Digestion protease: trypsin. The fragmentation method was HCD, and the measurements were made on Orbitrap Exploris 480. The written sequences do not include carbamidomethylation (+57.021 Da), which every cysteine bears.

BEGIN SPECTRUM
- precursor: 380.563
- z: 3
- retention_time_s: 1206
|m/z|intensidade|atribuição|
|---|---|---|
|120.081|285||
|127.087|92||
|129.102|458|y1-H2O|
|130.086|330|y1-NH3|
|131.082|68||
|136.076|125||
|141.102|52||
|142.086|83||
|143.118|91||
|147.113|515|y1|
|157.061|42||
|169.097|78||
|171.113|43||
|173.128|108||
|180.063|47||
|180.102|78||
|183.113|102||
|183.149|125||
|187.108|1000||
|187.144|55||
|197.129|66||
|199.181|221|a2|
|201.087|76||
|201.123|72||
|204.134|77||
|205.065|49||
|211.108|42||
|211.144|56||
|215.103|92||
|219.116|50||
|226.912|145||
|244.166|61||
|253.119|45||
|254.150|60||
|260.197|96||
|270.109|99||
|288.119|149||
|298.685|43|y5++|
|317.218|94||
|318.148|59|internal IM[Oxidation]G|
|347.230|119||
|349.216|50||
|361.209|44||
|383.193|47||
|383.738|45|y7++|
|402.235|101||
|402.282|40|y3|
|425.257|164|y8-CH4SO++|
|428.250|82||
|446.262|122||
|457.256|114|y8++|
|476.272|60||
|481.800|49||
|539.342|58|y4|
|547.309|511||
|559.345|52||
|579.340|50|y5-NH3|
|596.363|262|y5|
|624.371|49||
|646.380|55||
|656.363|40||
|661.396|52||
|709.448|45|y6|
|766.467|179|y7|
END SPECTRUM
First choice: LIM[Oxidation]GIGHRVK
Confidence: 99%
Elemental formula: C50H90N16O12S | Theoretical neutral mass: 1138.6645 Da | Neutral mass: 1138.667 Da | Residues the ladder does not order: R8-V9